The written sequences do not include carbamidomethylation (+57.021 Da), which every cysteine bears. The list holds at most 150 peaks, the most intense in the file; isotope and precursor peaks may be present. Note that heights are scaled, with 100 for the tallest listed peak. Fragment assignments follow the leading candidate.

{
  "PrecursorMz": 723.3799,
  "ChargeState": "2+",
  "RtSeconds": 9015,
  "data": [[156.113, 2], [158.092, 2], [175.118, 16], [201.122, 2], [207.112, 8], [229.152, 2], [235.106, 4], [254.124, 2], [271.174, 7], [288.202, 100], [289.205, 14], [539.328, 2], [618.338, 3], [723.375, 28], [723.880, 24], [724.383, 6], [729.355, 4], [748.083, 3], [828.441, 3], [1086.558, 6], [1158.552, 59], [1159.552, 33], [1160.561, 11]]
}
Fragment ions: y2 = 288.202; b9 = 1158.552; b9+i = 1159.552; prec(2+) = 723.375; prec(2+)+i = 723.880; y1 = 175.118; y2+i = 289.205; b9+2i = 1160.561; a2 = 207.112; y2-NH3 = 271.174; prec(2+)+2i = 724.383; y5 = 729.355; b2 = 235.106; b5 = 618.338; y1-NH3 = 158.092
Leading candidate: SFLNRVYYDLR
P(correct): 99%
Could also be: none close
Monoisotopic mass: 1444.7463 Da | Share of listed intensity explained: 94% | Cleavages seen: 5 of 10 | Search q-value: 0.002 | Cleavage: one end was not made by the enzyme

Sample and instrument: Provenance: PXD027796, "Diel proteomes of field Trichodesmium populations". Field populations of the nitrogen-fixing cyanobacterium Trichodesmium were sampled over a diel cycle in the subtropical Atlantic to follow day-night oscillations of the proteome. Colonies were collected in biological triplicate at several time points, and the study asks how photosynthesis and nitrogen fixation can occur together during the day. Recorded for this sample: organism: Trichodesmium; material: colonies of mixed morphology; setting: open ocean surface, subtropical Atlantic; extract: SDS protein extract, tryptic digest. Protease used: trypsin. The instrument in this experiment was Q Exactive HF.